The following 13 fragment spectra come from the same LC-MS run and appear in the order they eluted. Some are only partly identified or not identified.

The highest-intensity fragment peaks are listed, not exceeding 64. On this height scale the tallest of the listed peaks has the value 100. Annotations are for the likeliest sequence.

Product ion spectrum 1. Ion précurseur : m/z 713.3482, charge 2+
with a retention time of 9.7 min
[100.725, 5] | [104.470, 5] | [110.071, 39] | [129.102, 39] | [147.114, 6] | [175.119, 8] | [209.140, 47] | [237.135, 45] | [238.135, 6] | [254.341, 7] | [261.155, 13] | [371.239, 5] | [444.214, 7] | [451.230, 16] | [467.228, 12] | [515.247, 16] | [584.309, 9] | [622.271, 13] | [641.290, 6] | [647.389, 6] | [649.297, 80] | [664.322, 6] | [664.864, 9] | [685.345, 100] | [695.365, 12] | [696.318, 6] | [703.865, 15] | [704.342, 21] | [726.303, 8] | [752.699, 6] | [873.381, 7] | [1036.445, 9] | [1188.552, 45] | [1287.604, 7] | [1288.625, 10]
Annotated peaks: 147.114 -> y1+ | 261.155 -> y2+ | 1188.552 -> y10+ | 1287.604 -> y11+ | 237.135 -> b2+ | 726.303 -> b7+ | 873.381 -> b8+ | 1036.445 -> b9+ | 129.102 -> y1-H2O+ | 371.239 -> y3-H2O+ | 209.140 -> a2+ | 704.342 -> p-NH3++ | 110.071 -> imm H
What it could be:
1. HVSEGSEFYKNK picked at isotope +1 [99%]
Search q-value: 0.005 | Precursor neutral mass: 1424.682 Da (M+1 peak)

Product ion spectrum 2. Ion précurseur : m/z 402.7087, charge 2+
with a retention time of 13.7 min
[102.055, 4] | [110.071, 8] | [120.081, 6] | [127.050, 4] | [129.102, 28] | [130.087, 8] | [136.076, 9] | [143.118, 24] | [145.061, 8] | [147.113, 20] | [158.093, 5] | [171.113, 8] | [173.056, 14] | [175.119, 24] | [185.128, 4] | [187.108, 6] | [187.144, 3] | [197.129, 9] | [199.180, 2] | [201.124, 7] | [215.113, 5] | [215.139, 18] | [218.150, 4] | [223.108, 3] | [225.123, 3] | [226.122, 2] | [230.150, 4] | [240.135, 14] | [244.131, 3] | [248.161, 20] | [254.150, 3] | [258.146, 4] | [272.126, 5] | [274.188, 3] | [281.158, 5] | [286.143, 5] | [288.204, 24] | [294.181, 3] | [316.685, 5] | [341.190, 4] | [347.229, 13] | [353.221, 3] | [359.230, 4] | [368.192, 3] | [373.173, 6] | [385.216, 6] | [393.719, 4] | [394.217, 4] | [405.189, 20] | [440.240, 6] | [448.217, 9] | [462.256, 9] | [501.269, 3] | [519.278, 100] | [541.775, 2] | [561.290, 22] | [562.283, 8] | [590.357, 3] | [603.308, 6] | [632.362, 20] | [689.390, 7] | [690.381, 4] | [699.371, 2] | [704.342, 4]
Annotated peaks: 147.113 -> y1+ | 248.161 -> y2+ | 347.229 -> y3+ | 462.256 -> y4+ | 519.278 -> y5+ | 632.362 -> y6+ | 316.685 -> y6++ | 689.390 -> y7+ | 173.056 -> b2+ | 286.143 -> b3+ | 129.102 -> y1-H2O+ | 130.087 -> y1-NH3+ | 230.150 -> y2-H2O+ | 501.269 -> y5-H2O+ | 145.061 -> a2+ | 258.146 -> a3+ | 272.126 -> internal-GDV | 373.173 -> internal-GDVT
What it could be:
1. DGLGDVTK [99%]
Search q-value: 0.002 | Precursor neutral mass: 803.403 Da

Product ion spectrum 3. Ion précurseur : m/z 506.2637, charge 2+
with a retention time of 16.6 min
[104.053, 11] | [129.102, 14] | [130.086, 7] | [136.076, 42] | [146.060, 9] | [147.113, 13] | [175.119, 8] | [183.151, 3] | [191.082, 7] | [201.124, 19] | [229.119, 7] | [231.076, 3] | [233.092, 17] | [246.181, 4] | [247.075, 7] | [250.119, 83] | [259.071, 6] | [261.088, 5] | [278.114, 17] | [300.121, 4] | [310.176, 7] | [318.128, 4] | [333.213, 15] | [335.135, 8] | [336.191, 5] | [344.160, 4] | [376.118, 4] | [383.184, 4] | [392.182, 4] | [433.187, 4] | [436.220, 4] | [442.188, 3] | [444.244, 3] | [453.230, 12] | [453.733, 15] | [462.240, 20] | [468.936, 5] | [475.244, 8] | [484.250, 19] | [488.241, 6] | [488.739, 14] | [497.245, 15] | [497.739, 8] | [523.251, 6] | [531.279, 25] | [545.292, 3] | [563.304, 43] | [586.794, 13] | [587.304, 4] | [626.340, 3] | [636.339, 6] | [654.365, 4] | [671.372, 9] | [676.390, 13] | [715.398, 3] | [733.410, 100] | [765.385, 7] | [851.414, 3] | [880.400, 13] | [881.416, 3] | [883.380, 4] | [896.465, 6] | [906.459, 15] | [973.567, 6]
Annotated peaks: 147.113 -> y1+ | 246.181 -> y2+ | 333.213 -> y3+ | 563.304 -> y5+ | 676.390 -> y6+ | 733.410 -> y7+ | 896.465 -> y8+ | 278.114 -> b2+ | 335.135 -> b3+ | 129.102 -> y1-H2O+ | 130.086 -> y1-NH3+ | 444.244 -> y4-H2O+ | 545.292 -> y5-H2O+ | 715.398 -> y7-H2O+ | 261.088 -> b2-NH3+ | 250.119 -> a2+ | 497.245 -> p-NH3++ | 300.121 -> internal-TES-H2O | 318.128 -> internal-TES | 136.076 -> imm Y
What it could be:
1. NYGITESVK picked at isotope +1 [99%]
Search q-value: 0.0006 | Precursor neutral mass: 1010.513 Da (M+1 peak)

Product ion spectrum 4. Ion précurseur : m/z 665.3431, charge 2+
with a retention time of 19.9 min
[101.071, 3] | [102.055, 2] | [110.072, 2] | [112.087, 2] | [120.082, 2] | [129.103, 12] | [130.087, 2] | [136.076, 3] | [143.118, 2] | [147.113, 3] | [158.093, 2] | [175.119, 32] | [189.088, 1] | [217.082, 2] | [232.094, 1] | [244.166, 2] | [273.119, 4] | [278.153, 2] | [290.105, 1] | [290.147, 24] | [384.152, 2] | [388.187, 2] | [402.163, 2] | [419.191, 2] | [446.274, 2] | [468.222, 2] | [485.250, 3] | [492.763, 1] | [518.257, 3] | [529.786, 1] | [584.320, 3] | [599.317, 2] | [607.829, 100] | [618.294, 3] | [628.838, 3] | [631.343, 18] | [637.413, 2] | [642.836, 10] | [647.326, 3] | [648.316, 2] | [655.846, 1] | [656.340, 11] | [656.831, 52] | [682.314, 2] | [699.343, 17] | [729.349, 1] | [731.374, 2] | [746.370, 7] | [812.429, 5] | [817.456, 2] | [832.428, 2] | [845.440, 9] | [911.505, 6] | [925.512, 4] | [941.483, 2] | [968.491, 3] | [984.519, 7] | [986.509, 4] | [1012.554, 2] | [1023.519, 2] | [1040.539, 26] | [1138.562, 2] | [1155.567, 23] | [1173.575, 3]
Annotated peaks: 175.119 -> y1+ | 290.147 -> y2+ | 419.191 -> y3+ | 518.257 -> y4+ | 631.343 -> y5+ | 746.370 -> y6+ | 845.440 -> y7+ | 529.786 -> y9++ | 607.829 -> y11++ | 485.250 -> b5+ | 584.320 -> b6+ | 699.343 -> b7+ | 812.429 -> b8+ | 911.505 -> b9+ | 1040.539 -> b10+ | 1155.567 -> b11+ | 158.093 -> y1-NH3+ | 273.119 -> y2-NH3+ | 402.163 -> y3-NH3+ | 729.349 -> y6-NH3+ | 984.519 -> y8-NH3+ | 492.763 -> y8-NH3++ | 599.317 -> y11-NH3++ | 468.222 -> b5-NH3+ | 682.314 -> b7-NH3+ | 1023.519 -> b10-NH3+ | 656.340 -> p-H2O++ | 656.831 -> p-NH3++ | 102.055 -> imm E | 112.087 -> imm R-NH3
What it could be:
1. N(+0.98)GVGRVDIVEDR [99%]
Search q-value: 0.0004 | Precursor neutral mass: 1328.672 Da

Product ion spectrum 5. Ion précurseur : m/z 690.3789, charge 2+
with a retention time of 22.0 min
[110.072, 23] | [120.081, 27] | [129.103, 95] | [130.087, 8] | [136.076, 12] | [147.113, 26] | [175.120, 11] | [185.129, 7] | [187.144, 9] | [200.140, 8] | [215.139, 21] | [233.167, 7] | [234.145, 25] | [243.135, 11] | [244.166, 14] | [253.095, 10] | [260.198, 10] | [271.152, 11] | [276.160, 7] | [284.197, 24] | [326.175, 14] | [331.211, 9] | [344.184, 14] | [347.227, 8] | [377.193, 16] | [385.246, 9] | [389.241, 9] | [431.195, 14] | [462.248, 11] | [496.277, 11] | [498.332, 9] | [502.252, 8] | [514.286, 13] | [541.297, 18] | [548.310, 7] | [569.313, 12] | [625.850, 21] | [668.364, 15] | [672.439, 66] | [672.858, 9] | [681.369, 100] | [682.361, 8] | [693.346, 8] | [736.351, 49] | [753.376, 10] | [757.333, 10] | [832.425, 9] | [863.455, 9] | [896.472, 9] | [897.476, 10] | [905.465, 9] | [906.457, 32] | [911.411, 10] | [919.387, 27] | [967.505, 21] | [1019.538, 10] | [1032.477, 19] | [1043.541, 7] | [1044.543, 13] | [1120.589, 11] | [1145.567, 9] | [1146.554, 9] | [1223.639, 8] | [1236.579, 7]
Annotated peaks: 175.120 -> y1+ | 541.297 -> y4+ | 753.376 -> y6+ | 377.193 -> y6++ | 462.248 -> y8++ | 569.313 -> y10++ | 625.850 -> y11++ | 243.135 -> b2+ | 344.184 -> b3+ | 514.286 -> b5+ | 736.351 -> y6-NH3+ | 905.465 -> y8-H2O+ | 906.457 -> y8-NH3+ | 1019.538 -> y9-NH3+ | 1120.589 -> y10-NH3+ | 326.175 -> b3-H2O+ | 496.277 -> b5-H2O+ | 215.139 -> a2+ | 681.369 -> p-H2O++ | 284.197 -> internal-IGI | 385.246 -> internal-ITIG | 110.072 -> imm H
What it could be:
1. EITIGIPDRH(+15.99)GR [70%]
2. anything else [30%]
Precursor neutral mass: 1378.743 Da

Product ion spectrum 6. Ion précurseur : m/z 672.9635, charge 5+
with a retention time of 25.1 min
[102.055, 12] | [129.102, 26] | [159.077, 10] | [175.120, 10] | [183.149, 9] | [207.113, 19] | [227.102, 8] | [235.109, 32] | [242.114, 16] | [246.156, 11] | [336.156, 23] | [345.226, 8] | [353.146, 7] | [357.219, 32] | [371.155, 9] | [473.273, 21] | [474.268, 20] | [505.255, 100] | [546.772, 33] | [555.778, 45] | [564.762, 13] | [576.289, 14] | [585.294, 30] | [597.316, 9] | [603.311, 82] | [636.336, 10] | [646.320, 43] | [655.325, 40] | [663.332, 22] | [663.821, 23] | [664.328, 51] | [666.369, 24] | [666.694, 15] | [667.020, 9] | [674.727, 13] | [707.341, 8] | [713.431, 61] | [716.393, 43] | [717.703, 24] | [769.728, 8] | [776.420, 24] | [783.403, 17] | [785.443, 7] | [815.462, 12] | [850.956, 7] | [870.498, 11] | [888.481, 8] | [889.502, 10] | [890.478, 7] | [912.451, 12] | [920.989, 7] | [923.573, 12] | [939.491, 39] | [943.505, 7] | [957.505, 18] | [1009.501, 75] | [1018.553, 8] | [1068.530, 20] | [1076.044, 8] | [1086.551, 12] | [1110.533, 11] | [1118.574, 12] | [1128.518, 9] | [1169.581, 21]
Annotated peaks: no ion series assigned
What it could be: no peptide assigned
Precursor neutral mass: 3359.781 Da

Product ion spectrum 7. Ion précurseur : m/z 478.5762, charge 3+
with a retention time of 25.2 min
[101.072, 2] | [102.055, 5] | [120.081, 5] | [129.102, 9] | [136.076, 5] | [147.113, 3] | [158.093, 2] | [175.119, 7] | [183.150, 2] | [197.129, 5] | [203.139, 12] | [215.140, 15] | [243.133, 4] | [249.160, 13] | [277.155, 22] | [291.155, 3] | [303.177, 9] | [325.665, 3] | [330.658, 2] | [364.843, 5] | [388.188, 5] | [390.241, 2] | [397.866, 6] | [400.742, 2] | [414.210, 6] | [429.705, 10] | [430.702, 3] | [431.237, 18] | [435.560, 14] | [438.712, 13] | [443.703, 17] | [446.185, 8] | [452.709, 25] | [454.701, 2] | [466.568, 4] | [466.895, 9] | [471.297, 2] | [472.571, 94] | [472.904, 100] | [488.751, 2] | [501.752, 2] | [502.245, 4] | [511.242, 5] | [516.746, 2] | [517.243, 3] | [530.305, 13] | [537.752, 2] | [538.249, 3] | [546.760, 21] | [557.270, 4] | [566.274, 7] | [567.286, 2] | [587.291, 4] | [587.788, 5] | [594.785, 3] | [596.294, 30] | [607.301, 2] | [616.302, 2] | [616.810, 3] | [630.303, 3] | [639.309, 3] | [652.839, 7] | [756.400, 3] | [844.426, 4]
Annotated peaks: 175.119 -> y1+ | 303.177 -> y3+ | 431.237 -> y4+ | 530.305 -> y5+ | 454.701 -> y8++ | 511.242 -> y9++ | 546.760 -> y10++ | 364.843 -> y10+++ | 596.294 -> y11++ | 397.866 -> y11+++ | 652.839 -> y12++ | 435.560 -> y12+++ | 243.133 -> b2+ | 158.093 -> y1-NH3+ | 414.210 -> y4-NH3+ | 446.185 -> y8-NH3++ | 537.752 -> y10-H2O++ | 538.249 -> y10-NH3++ | 587.291 -> y11-H2O++ | 102.055 -> a1+ | 215.140 -> a2+ | 472.571 -> p-H2O+++ | 472.904 -> p-NH3+++ | 101.072 -> imm Q | 587.788 -> y11-H2O++ iso1
What it could be:
1. ELVALNPEVQGAR, carrying a calcium ion in place of two protons (+37.947 Da) at an undetermined site [90%]
Precursor neutral mass: 1432.707 Da

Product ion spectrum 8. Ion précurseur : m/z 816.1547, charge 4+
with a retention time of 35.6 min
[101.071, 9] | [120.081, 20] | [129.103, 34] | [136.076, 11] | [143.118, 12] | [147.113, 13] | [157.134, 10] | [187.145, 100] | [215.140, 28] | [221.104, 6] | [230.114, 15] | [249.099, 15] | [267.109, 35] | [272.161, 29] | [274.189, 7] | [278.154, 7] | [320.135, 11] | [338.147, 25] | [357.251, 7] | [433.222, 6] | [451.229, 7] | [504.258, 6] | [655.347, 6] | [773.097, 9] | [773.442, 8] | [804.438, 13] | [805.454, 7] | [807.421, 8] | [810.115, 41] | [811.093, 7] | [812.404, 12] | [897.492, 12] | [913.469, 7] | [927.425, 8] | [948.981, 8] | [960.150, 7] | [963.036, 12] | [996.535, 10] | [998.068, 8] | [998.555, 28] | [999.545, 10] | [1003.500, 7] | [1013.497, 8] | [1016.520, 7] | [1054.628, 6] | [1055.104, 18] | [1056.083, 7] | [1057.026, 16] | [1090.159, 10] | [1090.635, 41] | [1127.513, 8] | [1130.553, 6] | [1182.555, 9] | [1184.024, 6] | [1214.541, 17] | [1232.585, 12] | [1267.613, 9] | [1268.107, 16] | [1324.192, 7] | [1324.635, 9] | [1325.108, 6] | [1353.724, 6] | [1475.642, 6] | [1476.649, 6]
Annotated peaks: 147.113 -> y1+ | 812.404 -> y6+ | 927.425 -> y7+ | 1127.513 -> y9+ | 1214.541 -> y10+ | 1475.642 -> y12+ | 1232.585 -> y21++ | 1268.107 -> y22++ | 1324.635 -> y23++ | 215.140 -> b2+ | 272.161 -> b3+ | 129.103 -> y1-H2O+ | 187.145 -> a2+ | 101.071 -> imm Q | 120.081 -> imm F | 136.076 -> imm Y | 1476.649 -> y12+ iso1
What it could be:
1. TLGITQLAVAIN(+0.98)KM(+15.99)DTVNFSEADYNEMKK [35%]
2. TLGITQLAVAINKM(+15.99)DTVN(+0.98)FSEADYNEMKK [30%]
3. TLGITQ(+0.98)LAVAINKM(+15.99)DTVNFSEADYNEMKK [5%]
4. anything else [30%]
Same sequence; the site is what is uncertain.
Precursor neutral mass: 3260.590 Da

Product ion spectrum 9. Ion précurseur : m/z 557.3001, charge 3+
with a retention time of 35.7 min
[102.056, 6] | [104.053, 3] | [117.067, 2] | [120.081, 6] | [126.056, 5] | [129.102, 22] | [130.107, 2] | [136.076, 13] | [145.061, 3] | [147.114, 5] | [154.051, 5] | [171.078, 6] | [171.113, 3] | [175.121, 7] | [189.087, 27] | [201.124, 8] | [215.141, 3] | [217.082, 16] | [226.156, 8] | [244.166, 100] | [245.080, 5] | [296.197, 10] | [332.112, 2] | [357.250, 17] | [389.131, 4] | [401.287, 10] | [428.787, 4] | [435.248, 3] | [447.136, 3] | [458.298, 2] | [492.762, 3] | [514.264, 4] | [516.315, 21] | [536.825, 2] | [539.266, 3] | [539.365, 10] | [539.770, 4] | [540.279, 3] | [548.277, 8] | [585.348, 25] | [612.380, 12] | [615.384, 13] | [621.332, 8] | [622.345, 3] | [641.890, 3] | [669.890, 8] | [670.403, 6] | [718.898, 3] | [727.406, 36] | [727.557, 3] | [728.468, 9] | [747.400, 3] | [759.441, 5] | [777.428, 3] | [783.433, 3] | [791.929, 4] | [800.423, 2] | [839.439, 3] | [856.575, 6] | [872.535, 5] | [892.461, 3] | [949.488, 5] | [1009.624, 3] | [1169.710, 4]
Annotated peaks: 175.121 -> y1+ | 401.287 -> y3+ | 516.315 -> y4+ | 615.384 -> y5+ | 728.468 -> y6+ | 856.575 -> y7+ | 428.787 -> y7++ | 1009.624 -> y8+ | 612.380 -> y10++ | 669.890 -> y11++ | 727.406 -> y12++ | 791.929 -> y13++ | 217.082 -> b2+ | 332.112 -> b3+ | 447.136 -> b4+ | 718.898 -> y12-NH3++ | 189.087 -> a2+ | 102.056 -> imm E
What it could be:
1. SEDDLTH(+15.99)KLVDIIR [90%]
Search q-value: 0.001 | Precursor neutral mass: 1668.878 Da

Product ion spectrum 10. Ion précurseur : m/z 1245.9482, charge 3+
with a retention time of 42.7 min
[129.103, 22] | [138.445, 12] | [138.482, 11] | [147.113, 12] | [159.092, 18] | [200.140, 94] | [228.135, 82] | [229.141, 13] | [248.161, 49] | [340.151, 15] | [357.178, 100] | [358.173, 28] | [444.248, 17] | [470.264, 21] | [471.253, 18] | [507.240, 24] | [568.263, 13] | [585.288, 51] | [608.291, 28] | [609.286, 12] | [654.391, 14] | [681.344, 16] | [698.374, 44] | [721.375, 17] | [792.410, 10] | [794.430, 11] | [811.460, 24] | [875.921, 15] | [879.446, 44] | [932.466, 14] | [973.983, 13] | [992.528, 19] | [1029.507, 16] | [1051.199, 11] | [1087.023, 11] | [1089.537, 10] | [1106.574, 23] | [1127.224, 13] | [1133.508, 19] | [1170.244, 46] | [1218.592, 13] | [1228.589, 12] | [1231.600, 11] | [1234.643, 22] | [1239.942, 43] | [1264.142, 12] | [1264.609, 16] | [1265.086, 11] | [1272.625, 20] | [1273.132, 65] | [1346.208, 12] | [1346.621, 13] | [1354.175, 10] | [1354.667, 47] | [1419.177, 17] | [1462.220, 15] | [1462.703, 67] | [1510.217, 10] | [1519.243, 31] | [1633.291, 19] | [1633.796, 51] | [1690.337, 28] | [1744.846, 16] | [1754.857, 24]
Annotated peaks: 147.113 -> y1+ | 248.161 -> y2+ | 507.240 -> y5+ | 608.291 -> y6+ | 721.375 -> y7+ | 879.446 -> y9+ | 992.528 -> y10+ | 1106.574 -> y11+ | 792.410 -> y15++ | 1029.507 -> y19++ | 1087.023 -> y20++ | 1273.132 -> y23++ | 1354.667 -> y24++ | 1419.177 -> y25++ | 1462.703 -> y26++ | 1519.243 -> y27++ | 1633.291 -> y29++ | 228.135 -> b2+ | 357.178 -> b3+ | 470.264 -> b4+ | 585.288 -> b5+ | 698.374 -> b6+ | 811.460 -> b7+ | 129.103 -> y1-H2O+ | 1089.537 -> y11-NH3+ | 1264.609 -> y23-NH3++ | 1510.217 -> y27-H2O++ | 340.151 -> b3-NH3+ | 568.263 -> b5-NH3+ | 681.344 -> b6-NH3+ | 794.430 -> b7-NH3+ | 200.140 -> a2+ | 1239.942 -> p-NH3+++ | 159.092 -> imm W | 1633.796 -> y29++ iso1
What it could be:
1. NIEIDLLSEYPFKDSWSNSN(+0.98)FKNIGTLTSGDTK picked at isotope +1 [60%]
2. NIEIDLLSEYPFKDSWSN(+0.98)SNFKNIGTLTSGDTK picked at isotope +1 [25%]
3. anything else [15%]
Precursor neutral mass: 3734.823 Da (M+1 peak)

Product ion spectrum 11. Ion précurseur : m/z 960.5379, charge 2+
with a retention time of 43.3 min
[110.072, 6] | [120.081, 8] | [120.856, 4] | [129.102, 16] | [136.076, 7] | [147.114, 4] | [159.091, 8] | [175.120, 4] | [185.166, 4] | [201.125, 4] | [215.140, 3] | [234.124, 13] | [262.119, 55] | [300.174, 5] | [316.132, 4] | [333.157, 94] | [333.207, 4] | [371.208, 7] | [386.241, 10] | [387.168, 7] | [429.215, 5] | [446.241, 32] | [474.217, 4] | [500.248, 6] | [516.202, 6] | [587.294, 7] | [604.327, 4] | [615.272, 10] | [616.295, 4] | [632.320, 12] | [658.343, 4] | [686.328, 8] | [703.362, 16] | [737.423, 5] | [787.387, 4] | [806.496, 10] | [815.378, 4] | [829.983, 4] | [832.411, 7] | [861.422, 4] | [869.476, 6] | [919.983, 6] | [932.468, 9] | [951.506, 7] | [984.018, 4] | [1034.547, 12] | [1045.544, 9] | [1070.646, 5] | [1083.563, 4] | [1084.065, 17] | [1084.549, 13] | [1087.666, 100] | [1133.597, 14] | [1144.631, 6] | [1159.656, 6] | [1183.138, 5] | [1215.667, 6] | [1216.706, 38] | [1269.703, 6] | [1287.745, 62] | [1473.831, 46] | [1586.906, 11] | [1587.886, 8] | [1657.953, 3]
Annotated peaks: 147.114 -> y1+ | 806.496 -> y6+ | 1087.666 -> y9+ | 1216.706 -> y10+ | 1287.745 -> y11+ | 1473.831 -> y12+ | 737.423 -> y12++ | 1586.906 -> y13+ | 1657.953 -> y14+ | 262.119 -> b2+ | 333.157 -> b3+ | 446.241 -> b4+ | 632.320 -> b5+ | 703.362 -> b6+ | 832.411 -> b7+ | 129.102 -> y1-H2O+ | 1070.646 -> y9-NH3+ | 316.132 -> b3-NH3+ | 429.215 -> b4-NH3+ | 686.328 -> b6-NH3+ | 815.378 -> b7-NH3+ | 234.124 -> a2+ | 604.327 -> a5+ | 300.174 -> internal-LW | 371.208 -> internal-ALW | 387.168 -> internal-WAE | 500.248 -> internal-LWAE | 120.081 -> imm F | 136.076 -> imm Y | 159.091 -> imm W
What it could be:
1. NFALWAEPAIYNIIRK picked at isotope +1 [99%]
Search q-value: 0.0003 | Precursor neutral mass: 1919.061 Da (M+1 peak)

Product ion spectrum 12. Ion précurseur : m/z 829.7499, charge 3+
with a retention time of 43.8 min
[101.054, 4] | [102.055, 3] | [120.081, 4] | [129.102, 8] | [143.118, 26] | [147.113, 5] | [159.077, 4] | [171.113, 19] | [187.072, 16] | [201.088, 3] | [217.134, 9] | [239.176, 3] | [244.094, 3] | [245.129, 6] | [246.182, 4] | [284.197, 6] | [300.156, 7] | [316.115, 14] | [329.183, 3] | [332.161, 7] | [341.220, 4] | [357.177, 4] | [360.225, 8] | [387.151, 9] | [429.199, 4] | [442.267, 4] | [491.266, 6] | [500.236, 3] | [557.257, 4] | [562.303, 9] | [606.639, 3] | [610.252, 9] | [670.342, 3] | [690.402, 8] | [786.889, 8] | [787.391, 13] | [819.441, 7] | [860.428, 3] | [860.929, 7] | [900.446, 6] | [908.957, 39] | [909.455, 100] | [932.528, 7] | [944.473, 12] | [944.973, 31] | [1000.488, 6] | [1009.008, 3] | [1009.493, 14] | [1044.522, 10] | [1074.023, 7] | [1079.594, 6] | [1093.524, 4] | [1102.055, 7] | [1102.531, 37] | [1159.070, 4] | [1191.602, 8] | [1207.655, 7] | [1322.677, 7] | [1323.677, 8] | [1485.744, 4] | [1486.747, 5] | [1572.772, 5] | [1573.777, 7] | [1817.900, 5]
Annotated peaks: 147.113 -> y1+ | 246.182 -> y2+ | 360.225 -> y3+ | 491.266 -> y4+ | 562.303 -> y5+ | 690.402 -> y6+ | 819.441 -> y7+ | 932.528 -> y8+ | 1079.594 -> y9+ | 1323.677 -> y11+ | 1486.747 -> y12+ | 1573.777 -> y13+ | 787.391 -> y13++ | 860.929 -> y14++ | 1817.900 -> y15+ | 909.455 -> y15++ | 944.973 -> y16++ | 1009.493 -> y17++ | 1074.023 -> y18++ | 1102.531 -> y19++ | 1159.070 -> y20++ | 171.113 -> b2+ | 284.197 -> b3+ | 341.220 -> b4+ | 670.342 -> b7+ | 129.102 -> y1-H2O+ | 1191.602 -> y10-NH3+ | 900.446 -> y15-H2O++ | 1000.488 -> y17-H2O++ | 1093.524 -> y19-H2O++ | 143.118 -> a2+ | 159.077 -> internal-GE-CO | 187.072 -> internal-GE | 201.088 -> internal-EA | 217.134 -> internal-PF-CO | 245.129 -> internal-PF | 300.156 -> internal-IGE | 316.115 -> internal-GEE | 329.183 -> internal-EKA | 332.161 -> internal-PFS | 387.151 -> internal-GEEA | 429.199 -> internal-IGEE | 442.267 -> internal-LEKA | 610.252 -> internal-PFSYD | 102.055 -> imm E | 120.081 -> imm F
What it could be:
1. GLIGEEAPFSYDQ(+0.98)FLEKAMNVK [60%]
2. anything else [40%]
Precursor neutral mass: 2486.228 Da

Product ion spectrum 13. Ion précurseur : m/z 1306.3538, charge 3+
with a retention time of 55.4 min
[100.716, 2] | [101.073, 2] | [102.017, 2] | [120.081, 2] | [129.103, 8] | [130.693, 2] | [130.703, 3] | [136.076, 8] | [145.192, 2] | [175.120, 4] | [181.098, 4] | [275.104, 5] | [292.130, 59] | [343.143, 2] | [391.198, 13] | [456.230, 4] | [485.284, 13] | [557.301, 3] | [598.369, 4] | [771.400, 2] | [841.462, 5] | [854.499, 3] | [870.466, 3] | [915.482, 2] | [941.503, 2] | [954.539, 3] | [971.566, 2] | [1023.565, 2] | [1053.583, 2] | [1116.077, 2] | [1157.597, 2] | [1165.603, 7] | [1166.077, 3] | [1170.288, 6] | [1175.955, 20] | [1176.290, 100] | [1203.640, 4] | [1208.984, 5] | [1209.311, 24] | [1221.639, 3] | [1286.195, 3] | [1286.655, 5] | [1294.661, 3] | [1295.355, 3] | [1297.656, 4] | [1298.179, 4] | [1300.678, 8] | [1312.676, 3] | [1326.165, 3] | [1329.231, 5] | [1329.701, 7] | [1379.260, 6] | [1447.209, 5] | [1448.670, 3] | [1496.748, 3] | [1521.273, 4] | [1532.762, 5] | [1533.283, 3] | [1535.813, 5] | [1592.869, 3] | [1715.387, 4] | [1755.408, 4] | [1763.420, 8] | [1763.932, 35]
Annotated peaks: 175.120 -> y1+ | 485.284 -> y4+ | 598.369 -> y5+ | 1312.676 -> y11+ | 1221.639 -> y21++ | 1535.813 -> y27++ | 1763.420 -> y32++ | 1175.955 -> y32+++ | 292.130 -> b2+ | 391.198 -> b3+ | 1294.661 -> y11-H2O+ | 275.104 -> b2-NH3+ | 343.143 -> internal-PGGM | 456.230 -> internal-PGGML | 101.073 -> imm Q | 120.081 -> imm F | 136.076 -> imm Y | 1176.290 -> y32+++ iso1 | 1763.932 -> y32++ iso1
What it could be:
1. YQVPGGMLSNLVSQLKEQGALDKFEEVLDEIPNVR picked at isotope +1 [25%]
2. YQVPGGMLSNLVSQLKEQ(+0.98)GALDKFEEVLDEIPNVR [20%]
3. YQVPGGMLSNLVSQ(+0.98)LKEQGALDKFEEVLDEIPNVR [5%]
4. anything else [50%]
Precursor neutral mass: 3916.040 Da (M+1 peak)

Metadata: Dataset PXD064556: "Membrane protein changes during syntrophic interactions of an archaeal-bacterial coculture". Organisms in this study: Nitratidesulfovibrio vulgaris str. Hildenborough and Methanococcus maripaludis S2. The sample: treatment: monoculture; material: whole cells; medium: CCMA medium, anaerobic, 37 °C; time: stationary phase. enzyme=trypsin. MS instrument: Orbitrap Exploris 480 | fragmentation: HCD.